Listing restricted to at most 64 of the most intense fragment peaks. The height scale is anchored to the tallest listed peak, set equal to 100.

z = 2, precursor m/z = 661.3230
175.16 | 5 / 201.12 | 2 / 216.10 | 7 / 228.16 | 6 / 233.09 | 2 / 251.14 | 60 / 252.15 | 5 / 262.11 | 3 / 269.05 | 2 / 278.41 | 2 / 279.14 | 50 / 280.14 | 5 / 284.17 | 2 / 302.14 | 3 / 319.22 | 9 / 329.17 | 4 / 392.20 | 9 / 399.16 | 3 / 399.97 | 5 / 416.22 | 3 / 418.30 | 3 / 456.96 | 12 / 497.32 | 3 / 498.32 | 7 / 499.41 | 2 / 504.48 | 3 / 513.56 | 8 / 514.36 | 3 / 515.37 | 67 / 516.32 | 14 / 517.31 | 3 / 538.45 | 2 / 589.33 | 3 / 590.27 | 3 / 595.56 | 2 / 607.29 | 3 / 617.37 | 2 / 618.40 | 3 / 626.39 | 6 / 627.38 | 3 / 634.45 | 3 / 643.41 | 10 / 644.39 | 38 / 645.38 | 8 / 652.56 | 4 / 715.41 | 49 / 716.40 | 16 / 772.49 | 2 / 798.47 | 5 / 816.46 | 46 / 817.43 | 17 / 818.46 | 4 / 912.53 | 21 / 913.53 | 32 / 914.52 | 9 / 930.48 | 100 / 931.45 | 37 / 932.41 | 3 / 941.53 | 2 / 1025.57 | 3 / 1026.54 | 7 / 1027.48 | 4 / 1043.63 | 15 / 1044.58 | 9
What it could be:
  DYINTAEPVGSR (99%)
PTMs: none; Monoisotopic mass: 1320.6310 Da; Mass error: +0.3 ppm; Share of listed intensity explained: 81%; Measured neutral mass: 1320.631 Da
Explained peaks:
175.16 → y1
251.14 → a2
279.14 → b2
302.14 → y3-17
319.22 → y3
392.20 → b3
418.30 → y4
456.96 → y9-18^2
497.32 → y5-18
498.32 → y5-17
499.41 → y5-17 13C
515.37 → y5
516.32 → y5 13C
589.33 → b5-18
607.29 → b5
626.39 → y6-18
644.39 → y6
645.38 → y6 13C
715.41 → y7
716.40 → y7 13C
798.47 → y8-18
816.46 → y8
817.43 → y8 13C
912.53 → y9-18
930.48 → y9
931.45 → y9 13C
1025.57 → y10-18
1026.54 → y10-17
1027.48 → y10-17 13C
1043.63 → y10
1044.58 → y10 13C

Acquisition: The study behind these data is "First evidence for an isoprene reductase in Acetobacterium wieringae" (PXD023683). Protease used: trypsin. How were the spectra acquired? On Orbitrap Fusion Lumos, using HCD. Expect fragment mass errors of up to 0.5 m/z.